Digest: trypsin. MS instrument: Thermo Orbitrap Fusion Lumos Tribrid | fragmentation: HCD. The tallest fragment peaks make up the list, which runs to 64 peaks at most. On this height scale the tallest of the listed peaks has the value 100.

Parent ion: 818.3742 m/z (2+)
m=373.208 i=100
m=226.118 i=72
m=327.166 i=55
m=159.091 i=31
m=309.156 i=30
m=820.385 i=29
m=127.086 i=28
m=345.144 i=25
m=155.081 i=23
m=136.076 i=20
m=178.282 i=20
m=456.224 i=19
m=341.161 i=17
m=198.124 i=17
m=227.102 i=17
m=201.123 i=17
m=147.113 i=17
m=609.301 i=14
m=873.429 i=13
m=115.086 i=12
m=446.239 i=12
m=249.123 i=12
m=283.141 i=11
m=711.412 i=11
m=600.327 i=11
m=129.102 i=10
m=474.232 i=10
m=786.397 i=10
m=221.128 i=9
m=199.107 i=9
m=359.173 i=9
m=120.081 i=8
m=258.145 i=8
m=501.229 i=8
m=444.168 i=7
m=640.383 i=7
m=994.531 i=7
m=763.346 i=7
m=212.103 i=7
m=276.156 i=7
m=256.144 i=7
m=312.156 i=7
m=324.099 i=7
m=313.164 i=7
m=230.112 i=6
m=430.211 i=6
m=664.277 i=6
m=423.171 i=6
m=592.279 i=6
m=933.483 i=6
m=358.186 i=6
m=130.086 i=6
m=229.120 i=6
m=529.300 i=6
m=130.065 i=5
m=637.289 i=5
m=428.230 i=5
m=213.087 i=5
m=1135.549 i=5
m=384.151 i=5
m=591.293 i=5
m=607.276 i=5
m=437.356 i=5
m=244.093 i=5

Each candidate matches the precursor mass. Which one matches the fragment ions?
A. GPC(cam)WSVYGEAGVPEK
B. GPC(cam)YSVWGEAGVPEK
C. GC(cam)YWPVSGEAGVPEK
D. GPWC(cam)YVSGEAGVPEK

Final answer: D, GPWC(cam)YVSGEAGVPEK. b and y ions that find a matching peak: 8 for A, 8 for B, 7 for C and 10 for D.

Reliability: secure, 99%
Fragment assignments: 147.113 (y1+); 276.156 (y2+); 373.208 (y3+); 529.300 (y5+); 600.327 (y6+); 786.397 (y8+); 873.429 (y9+); 1135.549 (y11+); 155.081 (b2+); 341.161 (b3+); 129.102 (y1-H2O+); 130.086 (y1-NH3+); 258.145 (y2-H2O+); 127.086 (a2+); 313.164 (a3+); 423.171 (internal C(cam)YV); 444.168 (internal PWC(cam)); 136.076 (Y immonium); 159.091 (W immonium)